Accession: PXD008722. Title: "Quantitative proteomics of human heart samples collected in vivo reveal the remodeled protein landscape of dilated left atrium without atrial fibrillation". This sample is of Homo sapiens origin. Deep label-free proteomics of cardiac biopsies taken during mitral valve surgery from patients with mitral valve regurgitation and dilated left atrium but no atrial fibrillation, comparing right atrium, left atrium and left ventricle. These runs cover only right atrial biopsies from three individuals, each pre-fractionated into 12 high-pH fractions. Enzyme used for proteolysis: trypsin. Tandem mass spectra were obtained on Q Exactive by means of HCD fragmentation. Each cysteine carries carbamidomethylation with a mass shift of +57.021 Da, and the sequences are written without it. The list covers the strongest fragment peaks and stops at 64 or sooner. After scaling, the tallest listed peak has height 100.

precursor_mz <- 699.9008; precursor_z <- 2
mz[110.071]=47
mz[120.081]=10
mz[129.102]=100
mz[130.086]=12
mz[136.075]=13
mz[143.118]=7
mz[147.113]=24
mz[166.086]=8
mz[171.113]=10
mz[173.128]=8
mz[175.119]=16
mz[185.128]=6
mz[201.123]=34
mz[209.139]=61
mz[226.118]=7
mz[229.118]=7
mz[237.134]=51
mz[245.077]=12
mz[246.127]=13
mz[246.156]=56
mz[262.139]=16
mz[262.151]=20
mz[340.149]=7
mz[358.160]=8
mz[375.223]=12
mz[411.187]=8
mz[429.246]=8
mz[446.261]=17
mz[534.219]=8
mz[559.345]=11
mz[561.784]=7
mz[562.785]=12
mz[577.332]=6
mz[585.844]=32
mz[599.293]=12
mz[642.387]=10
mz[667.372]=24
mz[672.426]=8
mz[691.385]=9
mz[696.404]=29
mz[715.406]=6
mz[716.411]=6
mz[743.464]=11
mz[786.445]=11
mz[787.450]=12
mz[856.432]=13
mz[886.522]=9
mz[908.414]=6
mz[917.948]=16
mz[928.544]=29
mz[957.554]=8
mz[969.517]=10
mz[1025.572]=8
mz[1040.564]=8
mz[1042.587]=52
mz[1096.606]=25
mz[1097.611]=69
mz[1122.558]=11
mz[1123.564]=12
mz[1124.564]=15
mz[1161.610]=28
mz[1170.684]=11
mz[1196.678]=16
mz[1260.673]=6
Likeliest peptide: DIKNGQALLALDK
Estimated confidence: very strong, 99%
Modified residues: none
Calculated mass: 1397.7878 Da
Precursor error: -0.6 ppm
Intensity explained: 34%
Cleavages seen: 11 of 12
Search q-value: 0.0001
Protein: Actin-binding LIM protein 1 (ABLIM1, O14639)
Location: 232-244
Taxon: Homo sapiens
Order taken from the database: G5-Q6
Peak annotations: {"y1-H2O+": 129.102, "y10+": 1042.587, "a2+": 201.123, "y11++": 585.844, "y9+": 928.544, "y1+": 147.113, "y4+": 446.261, "y2+": 262.139, "y3+": 375.223, "y1-NH3+": 130.086, "y5+": 559.345, "y7+": 743.464, "y11+": 1170.684, "y12++": 642.387, "precursor-NH3++": 691.385, "y6+": 672.426, "b2+": 229.118, "y11-NH3++": 577.332}
Likely co-fragmented peptide: EDLALCPGLGPQK/2 at m/z 699.36, with b2+ 245.077, b3+ 358.160, y4+ 429.246, y7+ 696.404, y8+ 856.432, y9+ 969.517